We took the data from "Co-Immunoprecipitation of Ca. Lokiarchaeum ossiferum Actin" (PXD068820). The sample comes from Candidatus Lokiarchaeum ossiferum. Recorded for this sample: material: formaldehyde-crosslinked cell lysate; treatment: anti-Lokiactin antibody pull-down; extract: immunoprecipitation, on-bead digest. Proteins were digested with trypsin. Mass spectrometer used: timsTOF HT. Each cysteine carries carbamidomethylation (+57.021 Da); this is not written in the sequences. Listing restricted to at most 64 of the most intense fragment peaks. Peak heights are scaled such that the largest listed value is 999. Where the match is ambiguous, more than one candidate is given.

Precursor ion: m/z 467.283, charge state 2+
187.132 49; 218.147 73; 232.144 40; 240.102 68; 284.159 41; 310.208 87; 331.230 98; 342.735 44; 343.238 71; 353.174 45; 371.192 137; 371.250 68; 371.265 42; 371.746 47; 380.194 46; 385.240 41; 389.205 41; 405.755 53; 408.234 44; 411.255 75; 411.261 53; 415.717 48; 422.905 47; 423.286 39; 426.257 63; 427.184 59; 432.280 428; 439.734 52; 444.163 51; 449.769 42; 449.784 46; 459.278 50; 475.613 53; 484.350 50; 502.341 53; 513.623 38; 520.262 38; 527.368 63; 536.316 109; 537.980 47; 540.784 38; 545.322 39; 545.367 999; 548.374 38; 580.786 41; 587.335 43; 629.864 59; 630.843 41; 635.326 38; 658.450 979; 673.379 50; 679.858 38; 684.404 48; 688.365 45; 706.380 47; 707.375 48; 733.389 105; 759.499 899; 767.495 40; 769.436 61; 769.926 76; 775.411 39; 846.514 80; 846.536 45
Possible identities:
  SSTLITLAK, probability 99%
Modified residues: none
Elemental formula: C41H76N10O14
Monoisotopic mass: 932.5542 Da
Share of listed intensity explained: 59%
Source protein: Transcription regulator AsnC/Lrp ligand binding domain-containing protein (NEF87_005023, A0ABY6HZC5)
Residues: 73-81
Protein's organism: Candidatus Lokiarchaeum
Residues the ladder does not order: A8-K9
Peak assignments:
mz,ion
218.147,y2+
331.230,y3+
432.280,y4+
545.367,y5+
658.450,y6+
759.499,y7+
846.536,y8+
389.205,b4+
371.250,y7-H2O++
371.746,y7-NH3++
371.192,b4-H2O+
769.436,b8-H2O+